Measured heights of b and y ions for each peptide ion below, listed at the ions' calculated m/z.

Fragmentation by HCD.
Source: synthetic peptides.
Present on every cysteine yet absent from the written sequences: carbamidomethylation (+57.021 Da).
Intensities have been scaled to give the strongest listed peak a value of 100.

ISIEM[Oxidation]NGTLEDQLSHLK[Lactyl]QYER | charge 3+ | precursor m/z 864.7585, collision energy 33
175.119, 77 (y1)
201.123, 79 (b2)
304.162, 11 (y2)
314.207, 8 (b3)
443.250, 12 (b4)
467.225, 18 (y3)
523.275, 16 (y7^2)
566.791, 14 (y8^2)
595.283, 44 (y4)
687.362, 13 (y10^2)
744.876, 29 (y11^2)
795.400, 69 (y5)
809.397, 39 (y12^2)
865.939, 53 (y13^2)
908.484, 63 (y6)
916.463, 24 (y14^2)
944.974, 51 (y15^2)
1001.995, 50 (y16^2)
1045.542, 65 (y7)
1075.513, 32 (y17^2)
1132.575, 100 (y8)
1140.034, 13 (y18^2)
1196.576, 10 (y19^2)
1245.659, 32 (y9)
1373.717, 20 (y10)
1488.744, 29 (y11)
1617.787, 13 (y12)

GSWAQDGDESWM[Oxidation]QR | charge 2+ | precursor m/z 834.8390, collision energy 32
145.061, 8 (b2)
175.119, 73 (y1)
303.178, 18 (y2)
331.140, 99 (b3)
402.177, 46 (b4)
450.213, 53 (y3)
570.225, 8 (y9^2)
634.254, 5 (y10^2)
636.292, 62 (y4)
645.263, 3 (b6)
702.284, 3 (b7)
723.324, 68 (y5)
852.367, 64 (y6)
946.354, 1 (b9)
967.394, 16 (y7)
1024.415, 84 (y8)
1139.442, 100 (y9)
1267.501, 47 (y10)
1338.538, 43 (y11)

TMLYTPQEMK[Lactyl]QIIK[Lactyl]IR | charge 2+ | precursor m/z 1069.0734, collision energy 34
175.119, 16 (y1)
233.095, 48 (b2)
288.203, 8 (y2)
346.180, 27 (b3)
488.319, 22 (y3)
509.243, 3 (b4)
601.403, 13 (y4)
610.291, 3 (b5)
714.487, 9 (y5)
764.432, 12 (y11^2)
814.956, 2 (y12^2)
842.546, 15 (y6)
1042.662, 15 (y7)
1173.702, 17 (y8)
1302.745, 18 (y9)
1430.804, 8 (y10)
1527.856, 100 (y11)
1628.904, 16 (y12)
1791.967, 8 (y13)

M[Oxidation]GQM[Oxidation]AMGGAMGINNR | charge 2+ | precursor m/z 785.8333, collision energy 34
175.119, 64 (y1)
205.064, 9 (b2)
289.162, 10 (y2)
333.123, 46 (b3)
403.205, 30 (y3)
480.158, 8 (b4)
516.289, 8 (y4)
551.195, 7 (b5)
573.310, 48 (y5)
704.351, 21 (y6)
775.388, 11 (y7)
832.409, 27 (y8)
889.431, 100 (y9)
1020.471, 48 (y10)
1091.508, 48 (y11)
1238.544, 13 (y12)

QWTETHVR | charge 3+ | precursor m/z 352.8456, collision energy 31
175.119, 55 (y1)
206.127, 61 (y3^2)
256.651, 85 (y4^2)
274.187, 86 (y2)
315.145, 5 (b2)
321.172, 16 (y5^2)
371.696, 100 (y6^2)
411.246, 59 (y3)
441.709, 1 (b7^2)
464.735, 5 (y7^2)
512.294, 92 (y4)
545.235, 1 (b4)
641.337, 18 (y5)
646.283, 1 (b5)
742.384, 11 (y6)

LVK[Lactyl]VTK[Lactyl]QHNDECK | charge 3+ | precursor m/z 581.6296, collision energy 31
147.113, 68 (y1)
213.160, 100 (b2)
307.143, 1 (y2)
401.661, 2 (y6^2)
407.258, 1 (b6^2)
413.276, 95 (b3)
465.690, 9 (y7^2)
512.344, 6 (b4)
613.392, 3 (b5)
665.806, 3 (y10^2)
718.873, 1 (b11^2)
798.888, 1 (b12^2)
1078.625, 1 (b8)
1307.695, 1 (b10)

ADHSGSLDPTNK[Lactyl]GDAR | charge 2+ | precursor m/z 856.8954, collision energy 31
175.119, 100 (y1)
246.156, 34 (y2)
324.130, 28 (b3)
361.183, 1 (y3)
411.162, 11 (b4)
418.204, 8 (y4)
465.736, 5 (y8^2)
468.184, 5 (b5)
491.217, 1 (b10^2)
523.249, 28 (y9^2)
555.216, 8 (b6)
618.321, 1 (y5)
668.300, 8 (b7)
695.334, 4 (y13^2)
763.863, 25 (y14^2)
783.327, 29 (b8)
821.377, 4 (y15^2)
930.464, 70 (y8)
981.427, 1 (b10)
1045.491, 3 (y9)
1158.575, 2 (y10)
1245.607, 6 (y11)
1302.628, 12 (y12)
1389.661, 20 (y13)
1467.635, 8 (b14)

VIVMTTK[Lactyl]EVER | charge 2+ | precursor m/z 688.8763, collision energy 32
175.119, 59 (y1)
213.160, 100 (b2)
304.162, 11 (y2)
312.228, 21 (b3)
403.230, 13 (y3)
417.222, 2 (y6^2)
443.269, 2 (b4)
467.746, 1 (y7^2)
532.273, 11 (y4)
533.266, 3 (y8^2)
544.316, 1 (b5)
582.800, 1 (y9^2)
645.364, 12 (b6)
732.389, 16 (y5)
833.436, 24 (y6)
934.484, 67 (y7)
1065.525, 57 (y8)
1164.593, 58 (y9)
1277.677, 2 (y10)

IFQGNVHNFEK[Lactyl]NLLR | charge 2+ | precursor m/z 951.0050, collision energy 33
175.119, 37 (y1)
261.160, 15 (b2)
288.203, 10 (y2)
389.218, 11 (b3)
446.240, 5 (b4)
515.330, 9 (y4)
560.283, 6 (b5)
621.833, 22 (y9^2)
659.351, 12 (b6)
715.446, 23 (y5)
728.389, 6 (y11^2)
756.900, 15 (y12^2)
796.410, 14 (b7)
820.929, 6 (y13^2)
844.489, 19 (y6)
894.463, 16 (y14^2)
910.453, 7 (b8)
991.557, 38 (y7)
1105.600, 66 (y8)
1242.659, 100 (y9)
1341.727, 21 (y10)
1455.770, 9 (y11)
1512.792, 24 (y12)
1640.850, 9 (y13)

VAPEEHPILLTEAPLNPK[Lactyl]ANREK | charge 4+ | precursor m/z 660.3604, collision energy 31
147.113, 100 (y1)
171.113, 70 (b2)
268.166, 16 (b3)
276.155, 7 (y2)
381.216, 20 (y9^3)
457.756, 33 (y7^2)
514.778, 5 (y8^2)
546.299, 8 (y4)
551.637, 6 (y14^3)
617.337, 30 (y5)
619.846, 32 (y10^2)
655.365, 50 (y11^2)
665.356, 3 (b12^2)
698.381, 5 (b19^3)
719.886, 14 (y12^2)
749.401, 7 (b14^2)
770.410, 56 (y13^2)
791.092, 13 (y20^3)
823.443, 23 (y21^3)
831.443, 17 (b22^3)
847.122, 12 (y22^3)
883.494, 11 (y15^2)
911.491, 3 (b17^2)
914.505, 44 (y7)
986.531, 8 (b9)
988.562, 6 (y17^2)
1028.548, 26 (y8)
1099.615, 5 (b10)
1141.632, 9 (y9)
1238.685, 1 (y10)
1438.765, 4 (y12)